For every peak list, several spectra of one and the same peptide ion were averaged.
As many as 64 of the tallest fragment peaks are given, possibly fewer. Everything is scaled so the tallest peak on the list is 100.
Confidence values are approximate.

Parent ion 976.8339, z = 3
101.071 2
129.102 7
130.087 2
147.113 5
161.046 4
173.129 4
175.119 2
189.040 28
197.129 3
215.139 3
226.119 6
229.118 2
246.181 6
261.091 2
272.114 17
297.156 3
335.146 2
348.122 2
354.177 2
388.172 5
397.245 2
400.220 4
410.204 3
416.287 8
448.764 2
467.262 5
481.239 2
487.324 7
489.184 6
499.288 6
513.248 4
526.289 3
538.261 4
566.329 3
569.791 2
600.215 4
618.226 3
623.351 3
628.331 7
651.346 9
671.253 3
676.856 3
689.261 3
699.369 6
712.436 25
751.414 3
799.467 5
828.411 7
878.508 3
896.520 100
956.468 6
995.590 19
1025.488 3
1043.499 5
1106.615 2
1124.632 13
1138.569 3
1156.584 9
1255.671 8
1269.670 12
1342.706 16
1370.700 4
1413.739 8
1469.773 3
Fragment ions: 101.071 is imm Q, 129.102 is y1-H2O, 130.087 is y1-NH3, 147.113 is y1, 197.129 is int. VP, 215.139 is int. IT, 226.119 is int. PQ, 229.118 is b2, 246.181 is y2, 297.156 is int. PQA, 354.177 is int. PQAG, 410.204 is int. PSPQ, 416.287 is y4, 448.764 is y9++, 467.262 is int. PQAGI, 481.239 is int. PSPQA, 487.324 is y5, 538.261 is int. PSPQAG, 566.329 is int. PQAGIV, 712.436 is y7, 799.467 is y8, 878.508 is y9-H2O, 896.520 is y9, 995.590 is y10, 1106.615 is y11-H2O, 1124.632 is y11
Putative peptide: VEAEQSLITVEGDKASM(ox)EVPSPQAGIVK [strong, 90%]
Modifications: oxidation on M17
Elemental formula: C125H210N32O46S
Monoisotopic mass: 2927.4798 Da
Share of listed intensity explained: 53%
Cleavages seen: 10 of 27
Protein match: Dihydrolipoyllysine-residue acetyltransferase component of pyruvate dehydrogenase complex (aceF, P06959)
Order taken from the database: V1-E2, A3-M17, P22-Q23, G25-I26

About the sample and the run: Derived from Escherichia coli. Fragmented using HCD.